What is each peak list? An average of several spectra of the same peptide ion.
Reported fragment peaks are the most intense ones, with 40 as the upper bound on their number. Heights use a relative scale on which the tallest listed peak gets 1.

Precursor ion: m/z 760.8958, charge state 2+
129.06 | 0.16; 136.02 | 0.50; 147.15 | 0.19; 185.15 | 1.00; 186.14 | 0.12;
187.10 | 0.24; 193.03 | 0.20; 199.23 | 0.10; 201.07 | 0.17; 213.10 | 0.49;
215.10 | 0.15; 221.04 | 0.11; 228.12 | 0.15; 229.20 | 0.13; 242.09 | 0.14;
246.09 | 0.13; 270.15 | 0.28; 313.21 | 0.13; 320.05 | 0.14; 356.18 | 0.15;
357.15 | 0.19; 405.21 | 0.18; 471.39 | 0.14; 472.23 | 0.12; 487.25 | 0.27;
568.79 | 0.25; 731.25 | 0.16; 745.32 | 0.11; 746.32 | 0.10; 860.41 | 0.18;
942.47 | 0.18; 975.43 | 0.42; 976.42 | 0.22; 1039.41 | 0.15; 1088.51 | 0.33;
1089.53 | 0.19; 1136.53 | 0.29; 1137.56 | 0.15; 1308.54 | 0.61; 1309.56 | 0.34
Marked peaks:
147.15 y1
246.09 y2
487.25 y4
731.25 y6
860.41 y7
975.43 y8
1088.51 y9
1308.54 y11
213.10 b2
270.15 b3
129.06 y1-H2O
228.12 y2-H2O
356.18 y3-H2O
185.15 a2
242.09 a3
405.21 a4
357.15 y3-NH3 or y6-H2O(2+)
136.02 Y immonium
976.42 y8 isotope
1089.53 y9 isotope
1309.56 y11 isotope
Putative IDs:
* IVGYLDEEDIQVK	confident, 99%
Modified residues: none; Molecular formula: C68H109N15O24; Monoisotopic mass: 1519.7770 Da; Matched intensity: 68%; Stretches of unproven order: I1-V2, E8-D9, I10-Q11

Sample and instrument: The biological material was derived from Zea mays. Fragment ions were generated by HCD. Low-resolution MS/MS; allow 0.5 m/z on fragment masses.